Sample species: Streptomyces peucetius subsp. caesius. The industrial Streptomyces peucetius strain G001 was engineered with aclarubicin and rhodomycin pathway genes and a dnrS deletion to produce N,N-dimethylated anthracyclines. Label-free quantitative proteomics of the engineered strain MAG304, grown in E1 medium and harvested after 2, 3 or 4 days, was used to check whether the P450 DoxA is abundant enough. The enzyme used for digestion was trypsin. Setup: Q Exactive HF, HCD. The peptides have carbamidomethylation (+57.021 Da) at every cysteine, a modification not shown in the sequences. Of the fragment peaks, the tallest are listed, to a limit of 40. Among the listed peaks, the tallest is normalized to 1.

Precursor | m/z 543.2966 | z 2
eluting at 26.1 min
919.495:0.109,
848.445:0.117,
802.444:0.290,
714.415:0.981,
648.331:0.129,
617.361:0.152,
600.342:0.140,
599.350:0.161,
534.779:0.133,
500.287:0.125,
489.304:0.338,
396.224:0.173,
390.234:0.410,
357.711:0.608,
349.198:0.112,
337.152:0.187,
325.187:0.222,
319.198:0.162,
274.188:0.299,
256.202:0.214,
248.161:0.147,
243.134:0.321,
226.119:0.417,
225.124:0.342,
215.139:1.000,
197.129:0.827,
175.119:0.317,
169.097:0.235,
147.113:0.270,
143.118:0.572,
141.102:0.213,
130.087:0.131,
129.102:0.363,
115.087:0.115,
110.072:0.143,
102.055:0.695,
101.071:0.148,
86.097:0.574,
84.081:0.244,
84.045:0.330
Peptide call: ELEPQVAATK
ID confidence: 99%
Lower-ranked matches: -
Modified residues: none | Formula: C47H80N12O17 | Mass error: +2.0 ppm | Intensity explained: 69% | Cleavages seen: 8 of 9 | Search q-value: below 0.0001 | Taxon: Streptomyces peucetius | Neutral mass: 1084.579 Da | Order not fixed by the main ion series: E1-L2
Fragment assignments: imm. E-H2O (84.045); imm. K-NH3 (84.081); imm. L/I (86.097); imm. Q (101.071); a(1) (102.055); y(1)-H2O (129.102); y(1)-NH3 (130.087); y(1) (147.113); a(2) (215.139); b(2)-H2O (225.124); PQ internal (226.119); b(2) (243.134); y(2) (248.161); y(3) (319.198); PQV internal (325.187); y(7)-NH3 2+ (349.198); y(7) 2+ (357.711); y(4) (390.234); PQVA internal (396.224); y(5) (489.304); precursor-NH3 2+ (534.779); y(6)-H2O (599.350); y(6)-NH3 (600.342); y(6) (617.361); y(7) (714.415)